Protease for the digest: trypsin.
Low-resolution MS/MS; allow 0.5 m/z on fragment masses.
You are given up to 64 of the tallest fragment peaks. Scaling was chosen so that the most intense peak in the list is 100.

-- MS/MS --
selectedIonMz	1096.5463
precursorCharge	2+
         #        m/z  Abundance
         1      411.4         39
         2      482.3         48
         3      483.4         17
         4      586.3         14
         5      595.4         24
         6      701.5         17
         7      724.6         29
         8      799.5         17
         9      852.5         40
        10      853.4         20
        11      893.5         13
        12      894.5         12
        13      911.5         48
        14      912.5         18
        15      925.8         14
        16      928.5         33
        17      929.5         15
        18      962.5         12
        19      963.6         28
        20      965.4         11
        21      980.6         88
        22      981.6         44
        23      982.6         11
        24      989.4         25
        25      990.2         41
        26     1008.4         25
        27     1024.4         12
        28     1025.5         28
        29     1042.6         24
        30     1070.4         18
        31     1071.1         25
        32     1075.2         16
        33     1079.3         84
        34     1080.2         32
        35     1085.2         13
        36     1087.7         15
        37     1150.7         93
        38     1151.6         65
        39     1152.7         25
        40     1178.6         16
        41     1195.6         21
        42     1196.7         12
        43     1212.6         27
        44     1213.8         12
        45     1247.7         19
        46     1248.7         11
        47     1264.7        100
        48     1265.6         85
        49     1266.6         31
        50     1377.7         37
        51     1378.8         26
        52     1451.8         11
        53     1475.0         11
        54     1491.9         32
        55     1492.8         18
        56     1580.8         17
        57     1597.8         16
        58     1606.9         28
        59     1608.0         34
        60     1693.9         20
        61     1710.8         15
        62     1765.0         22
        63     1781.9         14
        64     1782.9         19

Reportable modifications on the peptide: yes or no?
Negative.

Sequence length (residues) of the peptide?
Residues: 19.

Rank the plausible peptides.
LTQNEDNLNGLQQELATYK, 99%

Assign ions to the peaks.
411.4  y3
482.3  y4
595.4  y5
724.6  y6
852.5  y7
980.6  y8
1150.7  y10
1264.7  y11
1377.7  y12
1491.9  y13
1606.9  y14
925.8  y16^2
586.3  b5
701.5  b6
928.5  b8
1042.6  b9
1212.6  b11
1597.8  b14
1710.8  b15
1781.9  b16
962.5  y8-18
963.6  y8-17
1247.7  y11-17
911.5  b8-17
1025.5  b9-17
1195.6  b11-17
1451.8  b13-17
1580.8  b14-17
1693.9  b15-17
1765.0  b16-17
1087.7  precursor-18^2
483.4  y4+i
853.4  y7+i
912.5  b8-17+i
929.5  b8+i
981.6  y8+i
1151.6  y10+i
1196.7  b11-17+i
1213.8  b11+i
1248.7  y11-17+i
1265.6  y11+i
1378.8  y12+i
1492.8  y13+i
1608.0  y14+i
1782.9  b16+i

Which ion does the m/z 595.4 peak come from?
The ion observed at m/z 595.4 is y5. It represents the last 5 residues (LATYK), charge 1+.